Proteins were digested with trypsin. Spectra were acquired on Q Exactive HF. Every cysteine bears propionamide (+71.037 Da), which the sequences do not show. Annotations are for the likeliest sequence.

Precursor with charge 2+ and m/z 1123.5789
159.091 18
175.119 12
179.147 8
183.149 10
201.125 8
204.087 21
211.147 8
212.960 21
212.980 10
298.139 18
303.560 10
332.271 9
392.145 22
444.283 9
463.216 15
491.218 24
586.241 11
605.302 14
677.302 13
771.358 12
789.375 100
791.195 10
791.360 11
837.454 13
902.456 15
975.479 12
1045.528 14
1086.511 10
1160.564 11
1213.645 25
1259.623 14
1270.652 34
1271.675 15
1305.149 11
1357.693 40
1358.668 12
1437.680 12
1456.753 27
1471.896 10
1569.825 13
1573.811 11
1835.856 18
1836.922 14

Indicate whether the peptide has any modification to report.
The answer is no.

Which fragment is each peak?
{"y5": 463.216, "y8": 789.375, "y9": 902.456, "y12": 1213.645, "y13": 1270.652, "y14": 1357.693, "y15": 1456.753, "y16": 1569.825, "b3": 392.145, "b4": 491.218, "b5": 677.302, "y8-18": 771.358, "imm W": 159.091}

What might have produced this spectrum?
- FEDVWIVSGPLTLPQTGSDGK: 0.90

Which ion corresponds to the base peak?
The ion y8 accounts for m/z 789.375: the last 8 residues (PQTGSDGK), charge 1+.

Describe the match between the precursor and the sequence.
The mass error is +7.4 ppm, as the calculated m/z is 1123.5706.

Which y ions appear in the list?
y5, y8, y9, y12, y13, y14, y15 and y16.

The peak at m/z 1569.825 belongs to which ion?
m/z 1569.825 is identified as y16, representing the last 16 residues (IVSGPLTLPQTGSDGK), charge 1+.